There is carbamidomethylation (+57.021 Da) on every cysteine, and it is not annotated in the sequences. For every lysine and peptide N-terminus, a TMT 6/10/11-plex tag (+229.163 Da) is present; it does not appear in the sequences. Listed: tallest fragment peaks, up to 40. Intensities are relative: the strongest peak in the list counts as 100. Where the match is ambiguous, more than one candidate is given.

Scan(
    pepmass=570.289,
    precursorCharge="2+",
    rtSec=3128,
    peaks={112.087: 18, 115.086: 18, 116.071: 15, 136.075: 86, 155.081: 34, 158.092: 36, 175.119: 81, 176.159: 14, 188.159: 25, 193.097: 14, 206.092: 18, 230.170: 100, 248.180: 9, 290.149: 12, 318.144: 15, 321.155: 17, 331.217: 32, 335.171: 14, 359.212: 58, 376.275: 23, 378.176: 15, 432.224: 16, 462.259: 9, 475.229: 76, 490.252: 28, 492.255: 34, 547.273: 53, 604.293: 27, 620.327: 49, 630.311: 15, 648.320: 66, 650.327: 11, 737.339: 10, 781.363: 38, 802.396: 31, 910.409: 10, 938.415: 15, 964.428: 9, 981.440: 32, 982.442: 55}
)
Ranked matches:
1) EMGTPGYR (prob. 99%)
Modified residues: only the fixed ones
Share of listed intensity explained: 73%
Bonds covered: 6 of 7
Precursor neutral mass: 1138.563 Da
Stretches of unproven order: P5-G6
What each peak is:
* 112.09 = R-17 immonium
* 136.08 = Y immonium
* 155.08 = PG internal
* 158.09 = y1-17
* 175.12 = y1
* 230.17 = whole tag
* 318.14 = PGY internal
* 321.16 = y2-17
* 331.22 = a1
* 359.21 = b1
* 378.18 = y3-17
* 462.26 = a2
* 475.23 = y4-17
* 490.25 = b2
* 492.26 = y4
* 547.27 = b3
* 620.33 = a4
* 630.31 = b4-18
* 648.32 = b4
* 650.33 = y6
* 781.36 = y7
* 802.40 = b6

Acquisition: Sample origin: Homo sapiens. Sample details: strain: KKU-213; material: biliary tract cancer cells; extract: whole proteome. The enzyme used for digestion was trypsin. Measured on Q Exactive.